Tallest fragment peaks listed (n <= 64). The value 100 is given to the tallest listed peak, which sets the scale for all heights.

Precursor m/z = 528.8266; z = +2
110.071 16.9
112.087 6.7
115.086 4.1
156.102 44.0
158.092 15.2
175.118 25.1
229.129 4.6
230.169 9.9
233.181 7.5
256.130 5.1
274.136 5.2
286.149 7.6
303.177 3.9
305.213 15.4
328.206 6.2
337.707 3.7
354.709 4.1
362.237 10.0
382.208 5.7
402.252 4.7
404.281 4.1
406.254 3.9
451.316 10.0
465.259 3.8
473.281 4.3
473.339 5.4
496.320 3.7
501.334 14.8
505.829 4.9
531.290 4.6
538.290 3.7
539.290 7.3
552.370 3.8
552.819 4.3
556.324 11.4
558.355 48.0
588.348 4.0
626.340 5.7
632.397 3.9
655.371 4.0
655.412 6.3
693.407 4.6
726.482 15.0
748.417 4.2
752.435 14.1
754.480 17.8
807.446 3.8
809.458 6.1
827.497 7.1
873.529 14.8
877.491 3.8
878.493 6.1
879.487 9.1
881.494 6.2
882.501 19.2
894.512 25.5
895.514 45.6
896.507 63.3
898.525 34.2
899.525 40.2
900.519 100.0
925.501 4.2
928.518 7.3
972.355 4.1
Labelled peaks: 175.118 = y_1 +R, 303.177 = y_3 +GA, 402.252 = y_4 +V, 556.324 = y_6 +GP, 501.334 = b_2 +[+304.2071]-PV, 558.355 = b_3 +G, 655.412 = b_4 +P, 754.480 = b_5 +V, 158.092 = y_1-17, 229.129 = y_2-17, 286.149 = y_3-17, 539.290 = y_6-17, 473.339 = a_2, 726.482 = a_5, 112.087 = imm. R-17, 305.213 = intact tag
Possible identities:
1) [+304.2071]-PVGPVGAR, probability 98%
Modifications: a TMTpro tag on the N-terminus; Calculated monoisotopic mass: 1055.6412 Da; Bonds covered: 5 of 7; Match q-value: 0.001; From protein: Collagen alpha-1(I) chain (COL1A1, P02452); Position in protein: 1077-1084; Species: Homo sapiens; Measured neutral mass: 1055.639 Da

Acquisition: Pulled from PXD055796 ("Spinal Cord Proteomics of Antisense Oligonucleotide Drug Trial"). The biological material was derived from Homo sapiens. Experimental condition: run type: fraction series; material: spinal cord tissue; extract: high-pH reversed-phase peptide fraction; fraction: 86. The sample was digested using trypsin. Acquisition: HCD on Orbitrap Astral.